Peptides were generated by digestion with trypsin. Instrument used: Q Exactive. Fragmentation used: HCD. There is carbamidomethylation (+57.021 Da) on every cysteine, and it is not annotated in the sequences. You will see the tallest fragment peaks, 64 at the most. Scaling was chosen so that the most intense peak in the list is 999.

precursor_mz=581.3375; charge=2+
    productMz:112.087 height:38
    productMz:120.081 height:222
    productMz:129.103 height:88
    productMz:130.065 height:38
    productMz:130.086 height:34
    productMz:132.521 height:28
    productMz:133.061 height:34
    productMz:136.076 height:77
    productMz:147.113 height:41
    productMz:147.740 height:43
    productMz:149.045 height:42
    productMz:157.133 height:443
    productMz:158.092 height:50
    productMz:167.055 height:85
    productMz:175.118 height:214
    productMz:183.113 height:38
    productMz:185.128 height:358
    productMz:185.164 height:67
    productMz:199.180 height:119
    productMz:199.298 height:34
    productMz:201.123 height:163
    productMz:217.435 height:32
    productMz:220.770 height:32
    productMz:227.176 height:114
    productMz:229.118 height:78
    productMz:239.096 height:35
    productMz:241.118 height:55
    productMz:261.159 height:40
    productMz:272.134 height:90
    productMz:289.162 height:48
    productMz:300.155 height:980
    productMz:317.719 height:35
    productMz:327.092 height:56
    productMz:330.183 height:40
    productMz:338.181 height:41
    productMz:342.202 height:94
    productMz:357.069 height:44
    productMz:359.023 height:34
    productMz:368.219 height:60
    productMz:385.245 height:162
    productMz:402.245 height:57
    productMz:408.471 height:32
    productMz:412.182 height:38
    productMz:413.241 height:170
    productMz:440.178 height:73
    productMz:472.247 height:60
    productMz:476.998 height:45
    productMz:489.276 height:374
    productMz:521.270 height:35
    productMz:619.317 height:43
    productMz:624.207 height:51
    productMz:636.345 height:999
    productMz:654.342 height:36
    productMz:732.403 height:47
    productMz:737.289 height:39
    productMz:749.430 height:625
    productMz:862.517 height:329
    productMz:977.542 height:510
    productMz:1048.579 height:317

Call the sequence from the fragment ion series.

From precursor m/z 581.3375 and charge 2+, the neutral mass comes to 1160.660 Da.

y-ion series, C-terminus onward, starting at 19.018 (water plus a proton):
y1 175.118: +156.100 = R
y2 289.162: +114.044 = N
y3 402.245: +113.083 = L/I
y4 489.276: +87.031 = S
y5 636.345: +147.069 = F
y6 749.430: +113.085 = L/I
y7 862.517: +113.087 = L/I
y8 977.542: +115.025 = D
y9 1048.579: +71.037 = A
From: last y ion; to: whole peptide (MH+); difference: 113.09 = L/I

b series, reading in from the N-terminus, initial value a proton (1.007):
b2 185.128: +184.121 = perhaps A + L/I (order unknown)
b3 300.155: +115.027 = D
b4 413.241: +113.086 = L/I

With a calculated mass of 1160.655 Da, IADLLFSLNR is the matched peptide. Caveat: nothing in these steps tells L from I.

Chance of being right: 0.99
Peak identities: y1+ (175.118); y2+ (289.162); y3+ (402.245); y4+ (489.276); y5+ (636.345); y6+ (749.430); y7+ (862.517); y8+ (977.542); y9+ (1048.579); b2+ (185.128); b3+ (300.155); b4+ (413.241); y1-NH3+ (158.092); y2-NH3+ (272.134); y4-NH3+ (472.247); y5-NH3+ (619.317); y6-NH3+ (732.403); a2+ (157.133); a4+ (385.245); internal SL-H2O (183.113); internal LL-CO (199.180); internal SL (201.123); internal LL (227.176); internal DL (229.118); internal LF (261.159); internal DLL (342.202); immonium R-NH3 (112.087); immonium F (120.081)